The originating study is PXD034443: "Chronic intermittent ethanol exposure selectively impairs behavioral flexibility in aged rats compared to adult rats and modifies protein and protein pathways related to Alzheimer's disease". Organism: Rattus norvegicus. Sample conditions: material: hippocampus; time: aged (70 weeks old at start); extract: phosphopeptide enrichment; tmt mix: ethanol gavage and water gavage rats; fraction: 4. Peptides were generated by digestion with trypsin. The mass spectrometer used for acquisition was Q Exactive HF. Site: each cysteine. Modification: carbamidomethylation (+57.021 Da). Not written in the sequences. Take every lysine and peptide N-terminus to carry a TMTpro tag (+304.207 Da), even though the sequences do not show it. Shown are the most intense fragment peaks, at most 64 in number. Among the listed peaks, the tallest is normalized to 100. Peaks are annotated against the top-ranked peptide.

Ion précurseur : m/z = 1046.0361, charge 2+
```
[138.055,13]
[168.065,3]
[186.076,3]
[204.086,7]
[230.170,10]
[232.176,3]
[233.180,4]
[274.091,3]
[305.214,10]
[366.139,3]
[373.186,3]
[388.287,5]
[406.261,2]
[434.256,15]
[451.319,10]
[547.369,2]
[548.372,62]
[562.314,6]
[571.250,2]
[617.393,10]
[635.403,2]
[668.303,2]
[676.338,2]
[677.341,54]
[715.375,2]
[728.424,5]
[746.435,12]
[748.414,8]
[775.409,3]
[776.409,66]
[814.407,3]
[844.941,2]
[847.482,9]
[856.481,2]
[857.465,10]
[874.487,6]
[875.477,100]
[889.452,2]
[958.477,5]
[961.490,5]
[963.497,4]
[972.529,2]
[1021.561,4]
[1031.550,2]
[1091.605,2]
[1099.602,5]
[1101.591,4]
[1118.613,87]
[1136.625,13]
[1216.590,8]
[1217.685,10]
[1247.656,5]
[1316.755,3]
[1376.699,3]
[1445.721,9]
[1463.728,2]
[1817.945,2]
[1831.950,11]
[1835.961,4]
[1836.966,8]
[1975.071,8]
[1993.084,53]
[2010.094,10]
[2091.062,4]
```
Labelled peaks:
m/z 451.32: y1 +K
m/z 548.37: y2 +P
m/z 715.38: y3 +S(ph)
m/z 1216.59: y7
m/z 434.26: b1 +E
m/z 562.31: b2 +Q
m/z 677.34: b3 +D
m/z 776.41: b4 +V
m/z 875.48: b5 +V
m/z 972.53: b6 +P
m/z 1247.66: b8 +FQ
m/z 1376.70: b9 +E
m/z 617.39: y3-98
m/z 746.44: y4-98
m/z 874.49: y5-98
m/z 1021.56: y6-98
m/z 1118.61: y7-98
m/z 1217.69: y8-98
m/z 1316.76: y9-98
m/z 857.47: b5-18
m/z 1101.59: b7-18
m/z 1445.72: b10-98
m/z 406.26: a1
m/z 748.41: a4
m/z 847.48: a5
m/z 2091.06: precursor
m/z 373.19: internal PFQ
m/z 305.21: intact tag
Proposed sequence: EQDVVPFQES(ph)PK [0.99]
Elemental formula: C78[13C]14H146N17[15N]4O31P
Theoretical neutral mass: 2090.0582 Da
Taxon: Rattus norvegicus
Order taken from the database: F7-Q8